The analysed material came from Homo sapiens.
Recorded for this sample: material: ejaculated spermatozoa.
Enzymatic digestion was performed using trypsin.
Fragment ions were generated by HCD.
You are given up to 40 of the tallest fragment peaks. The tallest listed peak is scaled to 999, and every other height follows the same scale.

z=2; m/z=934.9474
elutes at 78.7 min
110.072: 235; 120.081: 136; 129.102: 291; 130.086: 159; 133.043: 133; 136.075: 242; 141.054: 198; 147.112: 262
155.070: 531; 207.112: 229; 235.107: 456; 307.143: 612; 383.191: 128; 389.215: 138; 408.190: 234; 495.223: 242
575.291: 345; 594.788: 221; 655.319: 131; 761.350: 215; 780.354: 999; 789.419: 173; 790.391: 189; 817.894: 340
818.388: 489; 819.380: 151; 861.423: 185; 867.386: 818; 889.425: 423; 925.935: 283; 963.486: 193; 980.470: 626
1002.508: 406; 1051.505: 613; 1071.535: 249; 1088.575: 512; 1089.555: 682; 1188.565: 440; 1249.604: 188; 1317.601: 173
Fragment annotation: y1 147.112 | y2 307.143 | y3 408.190 | y4 495.223 | y7 780.354 | y8 867.386 | y9 980.470 | y10 1051.505 | y11 1188.565 | y11^2 594.788 | y12 1317.601 | y14^2 761.350 | y15^2 817.894 | b2 235.107 | b7 818.388 | b8 889.425 | b9 1002.508 | y1-18 129.102 | y1-17 130.086 | a2 207.112 | a7 790.391 | a8 861.423 | prec-18^2 925.935 | internal ALGF 389.215 | immonium H 110.072 | immonium F 120.081 | immonium C(cam) 133.043 | immonium Y 136.075
Peptide candidates:
- YALGFQ[+0.9840]HALSPSTSTC[+57.0215]K, probability 99%
PTMs: deamidation on Q6 and carbamidomethylation on C16 | Theoretical neutral mass: 1867.8774 Da | Bonds covered: 12 of 16 | From protein: A-kinase anchor protein 4 (AKAP4, Q5JQC9) | Location: 121-137 | Protein's organism: Homo sapiens | Measured neutral mass: 1867.880 Da | Residues whose order the peaks leave open: Y1-A2, G4-F5, P11-T13